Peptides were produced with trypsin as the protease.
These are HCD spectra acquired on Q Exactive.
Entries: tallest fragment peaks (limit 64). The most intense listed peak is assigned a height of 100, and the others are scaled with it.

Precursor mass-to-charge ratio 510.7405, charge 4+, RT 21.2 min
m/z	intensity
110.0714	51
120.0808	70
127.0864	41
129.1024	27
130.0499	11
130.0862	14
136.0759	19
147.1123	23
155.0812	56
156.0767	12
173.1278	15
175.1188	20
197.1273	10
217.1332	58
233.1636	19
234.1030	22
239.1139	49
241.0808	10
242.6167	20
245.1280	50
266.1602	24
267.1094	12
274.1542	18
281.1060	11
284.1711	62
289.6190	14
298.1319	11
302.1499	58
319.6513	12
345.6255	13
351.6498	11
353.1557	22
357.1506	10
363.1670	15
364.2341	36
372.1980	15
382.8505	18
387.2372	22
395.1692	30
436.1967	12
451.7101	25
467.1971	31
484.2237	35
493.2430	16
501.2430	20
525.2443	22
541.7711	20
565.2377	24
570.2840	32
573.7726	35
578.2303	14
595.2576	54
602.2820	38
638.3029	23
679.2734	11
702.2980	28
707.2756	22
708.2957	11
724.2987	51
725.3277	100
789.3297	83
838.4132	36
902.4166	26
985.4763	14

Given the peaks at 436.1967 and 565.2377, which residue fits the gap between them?
The difference is 129.0410, which corresponds to glutamate (E), residue mass 129.0426.

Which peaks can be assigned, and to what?
y1 +R = 175.1188, y3 +M[Oxidation]N = 436.1967, y4 +E = 565.2377, y5 +H = 702.2980, y5++ = 351.6498, y6 +S = 789.3297, y6++ = 395.1692, y7 +I = 902.4166, y7++ = 451.7101, y8++ +F = 525.2443, y9++ +P = 573.7726, y9+++ = 382.8505, y10++ +G = 602.2820, b2 +TH = 239.1139, b3 +N = 353.1557, b4 +N = 467.1971, b4++ = 234.1030, b5 +Q = 595.2576, b5++ = 298.1319, b6 +E = 724.2987, y3-CH4SO = 372.1980, y4-CH4SO = 501.2430, y5-CH4SO = 638.3029, y5-CH4SO++ = 319.6513, y6-CH4SO = 725.3277, y6-CH4SO++ = 363.1670, y7-CH4SO = 838.4132, y8-CH4SO++ = 493.2430, y9-CH4SO++ = 541.7711, y10-CH4SO++ = 570.2840, b5-NH3 = 578.2303, b5-NH3++ = 289.6190, b6-NH3 = 707.2756, GP-CO internal = 127.0864, GP internal = 155.0812, PF-CO internal = 217.1332, PF internal = 245.1280, HE internal = 267.1094, GPF internal = 302.1499, NNQ internal = 357.1506, imm H = 110.0714, imm F = 120.0808

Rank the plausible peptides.
THNNQELGPFISHEM[Oxidation]NR (very high, 99%)

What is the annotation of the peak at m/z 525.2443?
The peak at m/z 525.2443 is the ion y8++, which here means the last 8 residues (FISHEMNR), charge 2+.

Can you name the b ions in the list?
b2, b3, b4, b5 and b6.